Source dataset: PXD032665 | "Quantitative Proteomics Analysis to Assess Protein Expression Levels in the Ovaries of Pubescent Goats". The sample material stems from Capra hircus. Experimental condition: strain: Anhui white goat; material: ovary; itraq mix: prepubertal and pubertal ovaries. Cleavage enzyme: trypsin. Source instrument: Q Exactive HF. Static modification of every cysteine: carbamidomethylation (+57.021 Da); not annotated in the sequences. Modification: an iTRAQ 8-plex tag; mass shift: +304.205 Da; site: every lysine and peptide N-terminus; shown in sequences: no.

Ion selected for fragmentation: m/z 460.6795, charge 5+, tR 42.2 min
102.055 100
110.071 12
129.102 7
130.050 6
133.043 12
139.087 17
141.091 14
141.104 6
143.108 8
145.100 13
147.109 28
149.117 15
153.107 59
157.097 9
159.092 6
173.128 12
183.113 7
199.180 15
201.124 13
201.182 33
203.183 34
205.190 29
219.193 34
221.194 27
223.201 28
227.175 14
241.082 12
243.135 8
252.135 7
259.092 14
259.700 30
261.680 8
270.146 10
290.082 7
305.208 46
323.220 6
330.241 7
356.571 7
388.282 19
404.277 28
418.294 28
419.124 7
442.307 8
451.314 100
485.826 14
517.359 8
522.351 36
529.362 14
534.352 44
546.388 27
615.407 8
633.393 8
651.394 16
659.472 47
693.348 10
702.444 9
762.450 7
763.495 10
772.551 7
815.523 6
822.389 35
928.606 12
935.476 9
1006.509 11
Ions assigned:
- 451.314: y1
- 442.307: y2++
- 485.826: y3++
- 534.352: y4++
- 356.571: y4+++
- 404.277: b1
- 693.348: b3
- 822.389: b4
- 935.476: b5
- 1006.509: b6
- 102.055: imm. E
- 133.043: imm. C(cam)
- 305.208: cleaved tag
First choice: VCEEIAIIPSKK [high]
Molecular formula: C82[13C]21H179N24[15N]3O28S | Calculated mass: 2298.3749 Da | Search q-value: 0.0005 | Observed mass: 2298.361 Da | Order not fixed by the main ion series: C2-E3